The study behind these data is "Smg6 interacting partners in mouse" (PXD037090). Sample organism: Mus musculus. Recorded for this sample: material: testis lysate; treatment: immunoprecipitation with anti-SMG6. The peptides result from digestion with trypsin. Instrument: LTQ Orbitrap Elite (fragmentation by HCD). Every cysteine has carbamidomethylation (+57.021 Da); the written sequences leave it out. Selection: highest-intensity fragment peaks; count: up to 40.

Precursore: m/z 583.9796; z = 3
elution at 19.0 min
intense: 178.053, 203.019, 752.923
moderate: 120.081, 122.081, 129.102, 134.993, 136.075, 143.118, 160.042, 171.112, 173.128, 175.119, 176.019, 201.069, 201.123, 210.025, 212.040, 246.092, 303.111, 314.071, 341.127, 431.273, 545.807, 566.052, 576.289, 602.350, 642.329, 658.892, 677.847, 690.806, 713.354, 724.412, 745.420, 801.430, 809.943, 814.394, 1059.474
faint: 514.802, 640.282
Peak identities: 175.119 [y1]; 431.273 [y7^2+]; 545.807 [y9^2+]; 602.350 [y10^2+]; 658.892 [y11^2+]; 724.412 [y12^2+]; 752.923 [y13^2+]; 809.943 [y14^2+]; 246.092 [b2]; 303.111 [b3]; 801.430 [y14-17^2+]; 120.081 [immonium F]
Best candidate: MNGMLLNDRKVFVGR
Estimated confidence: confident
Close rivals: nothing close
Error: -0.5 ppm
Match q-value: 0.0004
Precursor neutral mass: 1748.917 Da